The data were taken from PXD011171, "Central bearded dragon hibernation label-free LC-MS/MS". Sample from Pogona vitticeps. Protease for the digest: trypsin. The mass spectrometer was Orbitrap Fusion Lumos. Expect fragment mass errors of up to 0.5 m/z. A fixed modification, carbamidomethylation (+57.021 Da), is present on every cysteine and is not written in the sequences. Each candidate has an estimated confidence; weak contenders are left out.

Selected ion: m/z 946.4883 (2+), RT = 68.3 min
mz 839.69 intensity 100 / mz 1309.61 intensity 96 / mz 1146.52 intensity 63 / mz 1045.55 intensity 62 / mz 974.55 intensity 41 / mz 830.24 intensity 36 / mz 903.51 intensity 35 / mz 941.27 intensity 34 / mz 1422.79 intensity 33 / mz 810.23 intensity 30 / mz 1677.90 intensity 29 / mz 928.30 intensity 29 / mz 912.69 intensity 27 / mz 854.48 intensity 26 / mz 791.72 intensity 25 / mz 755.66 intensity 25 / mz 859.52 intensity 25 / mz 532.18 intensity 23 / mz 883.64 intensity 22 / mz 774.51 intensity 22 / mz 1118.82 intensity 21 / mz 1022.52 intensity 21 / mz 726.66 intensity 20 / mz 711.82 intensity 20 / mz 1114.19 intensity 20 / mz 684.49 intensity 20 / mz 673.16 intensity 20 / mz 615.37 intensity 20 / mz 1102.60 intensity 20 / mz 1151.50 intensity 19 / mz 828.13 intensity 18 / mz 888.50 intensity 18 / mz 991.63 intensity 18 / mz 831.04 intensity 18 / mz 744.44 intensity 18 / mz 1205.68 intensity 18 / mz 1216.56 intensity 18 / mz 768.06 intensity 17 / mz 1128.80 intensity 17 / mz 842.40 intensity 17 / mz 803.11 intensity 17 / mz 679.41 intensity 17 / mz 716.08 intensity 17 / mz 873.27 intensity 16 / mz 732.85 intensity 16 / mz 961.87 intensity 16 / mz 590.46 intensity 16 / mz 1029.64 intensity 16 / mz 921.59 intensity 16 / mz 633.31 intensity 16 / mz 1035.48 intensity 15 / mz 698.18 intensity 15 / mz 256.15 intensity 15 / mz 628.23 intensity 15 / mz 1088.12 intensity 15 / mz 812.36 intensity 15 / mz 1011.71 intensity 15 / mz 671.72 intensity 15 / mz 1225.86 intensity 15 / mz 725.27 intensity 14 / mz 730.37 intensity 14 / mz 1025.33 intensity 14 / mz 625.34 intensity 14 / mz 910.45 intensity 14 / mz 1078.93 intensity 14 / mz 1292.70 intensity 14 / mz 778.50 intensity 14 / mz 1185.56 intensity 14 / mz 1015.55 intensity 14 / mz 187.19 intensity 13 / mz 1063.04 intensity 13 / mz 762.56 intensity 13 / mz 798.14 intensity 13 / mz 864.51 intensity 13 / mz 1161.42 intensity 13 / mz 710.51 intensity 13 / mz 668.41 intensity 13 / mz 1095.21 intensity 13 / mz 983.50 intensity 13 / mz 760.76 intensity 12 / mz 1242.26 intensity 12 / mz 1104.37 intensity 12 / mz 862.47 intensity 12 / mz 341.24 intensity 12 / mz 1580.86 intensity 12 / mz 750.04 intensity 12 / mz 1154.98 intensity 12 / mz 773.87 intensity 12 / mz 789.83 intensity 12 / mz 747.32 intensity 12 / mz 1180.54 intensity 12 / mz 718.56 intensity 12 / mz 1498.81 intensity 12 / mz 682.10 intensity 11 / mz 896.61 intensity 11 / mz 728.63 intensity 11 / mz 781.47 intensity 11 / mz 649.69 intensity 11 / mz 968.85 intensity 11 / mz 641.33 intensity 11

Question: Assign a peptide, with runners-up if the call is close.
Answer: {"TLPGTIYTAAEEIEAAGGK": "99%"}

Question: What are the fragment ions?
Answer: 839.69 -> y17++; 1309.61 -> y13+; 1146.52 -> y12+; 1045.55 -> y11+; 974.55 -> y10+; 903.51 -> y9+; 1422.79 -> y14+; 1677.90 -> y17+; 774.51 -> y8+; 1292.70 -> y13-NH3+; 187.19 -> a2+ or y2-NH3+; 762.56 -> y15++; 341.24 -> a4+; 1580.86 -> y16+; 718.56 -> a7+

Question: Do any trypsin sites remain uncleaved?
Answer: No site was missed.

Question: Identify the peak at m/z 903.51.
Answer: The identity of the m/z 903.51 peak is y9+: the last 9 residues (EEIEAAGGK), charge 1+.

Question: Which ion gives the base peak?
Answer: It is y17++ at m/z 839.69: the last 17 residues (PGTIYTAAEEIEAAGGK), charge 2+.